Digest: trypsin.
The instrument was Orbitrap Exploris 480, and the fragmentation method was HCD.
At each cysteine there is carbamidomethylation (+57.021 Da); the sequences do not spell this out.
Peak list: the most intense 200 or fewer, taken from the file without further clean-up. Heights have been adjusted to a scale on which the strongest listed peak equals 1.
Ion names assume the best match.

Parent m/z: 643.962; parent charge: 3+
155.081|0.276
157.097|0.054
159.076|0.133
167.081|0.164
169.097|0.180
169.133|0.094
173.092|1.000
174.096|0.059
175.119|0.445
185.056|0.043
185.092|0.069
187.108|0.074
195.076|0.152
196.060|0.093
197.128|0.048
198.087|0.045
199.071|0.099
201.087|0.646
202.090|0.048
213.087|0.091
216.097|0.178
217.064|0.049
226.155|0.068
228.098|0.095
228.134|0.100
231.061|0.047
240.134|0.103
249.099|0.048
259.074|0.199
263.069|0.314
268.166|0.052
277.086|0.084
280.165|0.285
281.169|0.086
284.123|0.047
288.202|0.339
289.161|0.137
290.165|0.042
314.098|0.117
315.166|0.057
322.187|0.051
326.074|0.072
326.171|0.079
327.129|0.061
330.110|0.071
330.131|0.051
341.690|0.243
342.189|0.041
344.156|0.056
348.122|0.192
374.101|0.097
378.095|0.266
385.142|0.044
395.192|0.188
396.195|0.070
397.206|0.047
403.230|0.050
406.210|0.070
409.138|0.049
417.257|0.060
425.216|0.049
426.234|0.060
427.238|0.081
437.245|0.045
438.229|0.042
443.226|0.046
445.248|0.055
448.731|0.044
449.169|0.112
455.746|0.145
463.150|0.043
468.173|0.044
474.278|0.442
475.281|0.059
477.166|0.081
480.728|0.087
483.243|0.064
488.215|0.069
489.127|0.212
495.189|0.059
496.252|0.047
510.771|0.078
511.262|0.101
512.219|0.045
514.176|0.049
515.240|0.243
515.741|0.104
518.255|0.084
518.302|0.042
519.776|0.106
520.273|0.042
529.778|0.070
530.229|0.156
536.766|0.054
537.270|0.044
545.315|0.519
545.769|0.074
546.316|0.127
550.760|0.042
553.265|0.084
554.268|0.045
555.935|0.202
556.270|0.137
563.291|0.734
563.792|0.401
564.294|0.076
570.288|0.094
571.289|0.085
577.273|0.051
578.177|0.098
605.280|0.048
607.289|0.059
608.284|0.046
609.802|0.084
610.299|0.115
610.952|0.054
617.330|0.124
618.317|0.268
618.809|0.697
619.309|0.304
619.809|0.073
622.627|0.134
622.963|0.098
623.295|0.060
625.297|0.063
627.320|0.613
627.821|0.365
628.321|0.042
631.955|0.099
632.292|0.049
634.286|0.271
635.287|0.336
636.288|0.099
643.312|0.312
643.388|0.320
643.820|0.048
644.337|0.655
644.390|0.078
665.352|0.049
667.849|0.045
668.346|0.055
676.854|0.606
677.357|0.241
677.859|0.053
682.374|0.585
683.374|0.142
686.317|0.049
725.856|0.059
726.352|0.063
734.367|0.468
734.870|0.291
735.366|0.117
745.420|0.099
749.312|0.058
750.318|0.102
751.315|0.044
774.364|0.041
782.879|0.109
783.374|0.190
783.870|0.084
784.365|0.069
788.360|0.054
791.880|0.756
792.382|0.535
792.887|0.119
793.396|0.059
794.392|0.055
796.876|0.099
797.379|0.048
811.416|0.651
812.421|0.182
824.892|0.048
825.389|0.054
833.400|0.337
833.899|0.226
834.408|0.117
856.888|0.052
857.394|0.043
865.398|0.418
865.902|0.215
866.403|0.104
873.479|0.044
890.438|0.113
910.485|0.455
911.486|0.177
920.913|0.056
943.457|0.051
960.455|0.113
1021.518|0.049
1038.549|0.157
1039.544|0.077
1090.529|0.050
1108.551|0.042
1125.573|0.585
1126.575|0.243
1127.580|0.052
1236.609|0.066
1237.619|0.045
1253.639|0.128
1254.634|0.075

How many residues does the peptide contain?
Peptide length = 17 residues.

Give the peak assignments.
173.092 a2, 791.880 y14++, 563.291 y10++, 618.809 y11-NH3++, 811.416 y7, 201.087 b2, 627.320 y11++, 676.854 y12++, 1125.573 y10, 682.374 y6, 792.382 y14++ M+1, 545.315 y5, 734.367 y13++, 910.485 y8, 175.119 y1, 474.278 y4, 865.398 y15++, 563.792 y10++ M+1, 627.821 y11++ M+1, 833.400 y15-CH4SO++, 263.069 internal M(+15.99)D, 619.309 y11-NH3++ M+1, 734.870 y13++ M+1, 618.317 y11-H2O++, 378.095 internal M(+15.99)DD, 1126.575 y10 M+1, 341.690 y6++, 677.357 y12++ M+1, 833.899 y15-CH4SO++ M+1, 865.902 y15++ M+1, 259.074 internal EM(+15.99)-H2O, 348.122 b3, 783.374 y14-NH3++, 812.421 y7 M+1, 216.097 internal QS, 911.486 y8 M+1, 1038.549 y9, 455.746 y8++, 683.374 y6 M+1, 289.161 y2, 622.627 precursor-CH4SO+++, 1253.639 y11, 546.316 y5 M+1, 792.887 y14++ M+2, 735.366 y13++ M+2, 834.408 y15-CH4SO++ M+2, 782.879 y14-H2O++, 519.776 y9++, 866.403 y15++ M+2, 511.262 y9-NH3++, 228.134 internal VQ, 622.963 precursor-CH4SO+++ M+1, 578.177 b5, 783.870 y14-NH3++ M+1, 277.086 internal EM(+15.99), 477.166 internal M(+15.99)DDV, 510.771 y9-H2O++, 1039.544 y9 M+1, 564.294 y10++ M+2, 1254.634 y11 M+1, 619.809 y11-NH3++ M+2, 330.110 b3-H2O, 406.210 y7++, 784.365 y14-NH3++ M+2, 1236.609 y11-NH3, 726.352 y13-NH3++ M+1, 623.295 precursor-CH4SO+++ M+2, 417.257 y3, 174.096 a2 M+1, 725.856 y13-NH3++, 475.281 y4 M+1, 315.166 internal VQS, 344.156 internal QSQ, 920.913 y16-H2O++, 668.346 y12-NH3++, 677.859 y12++ M+2, 1127.580 y10 M+2, 856.888 y15-NH3++, 330.131 internal DDV, 665.352 y6-NH3, 514.176 b5-CH4SO, 1021.518 y9-NH3, 202.090 b2 M+1, 231.061 internal DD, 397.206 y7-H2O++, 284.123 b3-CH4SO, 443.226 internal VQSQ, 1237.619 y11-NH3 M+1, 198.087 internal QS-H2O, 667.849 y12-H2O++, 463.150 b4, 857.394 y15-NH3++ M+1, 290.165 y2 M+1, 1108.551 y10-NH3, 628.321 y11++ M+2, 520.273 y9++ M+1, 342.189 y6++ M+1

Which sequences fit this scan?
AEM(+15.99)DDVQSQVEHAGKNR - 99%

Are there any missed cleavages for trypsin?
Uncut after K15; total 1.